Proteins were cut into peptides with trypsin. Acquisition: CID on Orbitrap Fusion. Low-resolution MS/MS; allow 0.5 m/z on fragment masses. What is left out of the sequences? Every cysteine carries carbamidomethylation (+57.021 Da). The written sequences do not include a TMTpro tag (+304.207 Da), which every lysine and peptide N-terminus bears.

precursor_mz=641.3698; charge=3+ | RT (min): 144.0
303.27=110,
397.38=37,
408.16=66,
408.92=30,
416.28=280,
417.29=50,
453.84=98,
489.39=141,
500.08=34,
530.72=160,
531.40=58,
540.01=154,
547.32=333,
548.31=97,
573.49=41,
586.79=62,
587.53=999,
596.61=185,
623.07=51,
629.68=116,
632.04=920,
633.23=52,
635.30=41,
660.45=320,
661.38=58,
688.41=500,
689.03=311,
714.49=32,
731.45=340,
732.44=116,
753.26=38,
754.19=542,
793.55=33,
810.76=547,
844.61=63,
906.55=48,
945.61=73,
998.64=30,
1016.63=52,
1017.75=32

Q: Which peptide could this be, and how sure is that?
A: TVQCIATIALMIQR [very strong]

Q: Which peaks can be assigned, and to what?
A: 303.27 (y2), 416.28 (y3), 417.29 (y3 M+1), 453.84 (b5(2+)), 489.39 (b6(2+)), 530.72 (b7-H2O(2+)), 540.01 (b7(2+)), 547.32 (y4), 548.31 (y4 M+1), 587.53 (b8-H2O(2+)), 596.61 (b8(2+)), 623.07 (b9-H2O(2+)), 632.04 (b9(2+)), 660.45 (y5), 661.38 (y5 M+1), 688.41 (b10(2+)), 714.49 (y6-NH3), 731.45 (y6), 732.44 (y6 M+1), 754.19 (b11(2+)), 793.55 (b4), 810.76 (b12(2+)), 844.61 (y7), 906.55 (b5), 945.61 (y8), 998.64 (y9-H2O), 1016.63 (y9), 1017.75 (y9 M+1)

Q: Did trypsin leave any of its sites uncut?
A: Missed sites: 0.

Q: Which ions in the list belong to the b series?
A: b4, b5, b6, b7, b8, b9, b10, b11 and b12.

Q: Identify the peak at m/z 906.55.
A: For m/z 906.55, the assignment is b5: the first 5 residues (TVQCI), charge 1+.

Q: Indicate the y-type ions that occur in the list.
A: y2, y3, y4, y5, y6, y7, y8 and y9.